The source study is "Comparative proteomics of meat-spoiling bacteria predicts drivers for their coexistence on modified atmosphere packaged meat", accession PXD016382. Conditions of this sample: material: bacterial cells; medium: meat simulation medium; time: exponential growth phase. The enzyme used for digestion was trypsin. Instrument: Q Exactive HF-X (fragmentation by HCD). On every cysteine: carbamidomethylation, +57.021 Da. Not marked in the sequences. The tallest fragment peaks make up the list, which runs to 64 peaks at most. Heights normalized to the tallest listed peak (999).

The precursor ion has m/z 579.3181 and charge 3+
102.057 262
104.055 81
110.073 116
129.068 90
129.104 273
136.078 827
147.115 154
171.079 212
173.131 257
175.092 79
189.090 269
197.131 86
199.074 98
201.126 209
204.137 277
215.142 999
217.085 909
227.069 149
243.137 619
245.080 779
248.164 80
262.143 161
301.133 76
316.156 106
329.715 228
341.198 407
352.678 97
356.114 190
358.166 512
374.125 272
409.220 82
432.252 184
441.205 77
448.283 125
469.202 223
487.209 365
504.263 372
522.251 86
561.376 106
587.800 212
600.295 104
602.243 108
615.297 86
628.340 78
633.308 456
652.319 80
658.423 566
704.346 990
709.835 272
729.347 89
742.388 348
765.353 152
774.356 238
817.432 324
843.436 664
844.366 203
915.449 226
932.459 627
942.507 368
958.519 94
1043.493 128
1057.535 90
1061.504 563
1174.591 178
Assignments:
ion	m/z
y1 +K	147.115
y2 +T	248.164
y4 +SL	448.283
y6 +PL	658.423
y6++	329.715
b6	628.340
b9 +ATD	915.449
y1-H2O	129.104
imm(E)	102.057
imm(Y)	136.078
Likeliest peptide: ADLKAEATDYPLSLTK 90%
Modifications: none
Molecular formula: C77H126N18O27
Calculated mass: 1734.9040 Da
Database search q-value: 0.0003
Probably mixed in: TDVTYFGIDK [z=2] - b2 217.085, y2 262.143, b3 316.156, y4 432.252, y6 742.388, y7 843.436, y8 942.507, y9 1057.535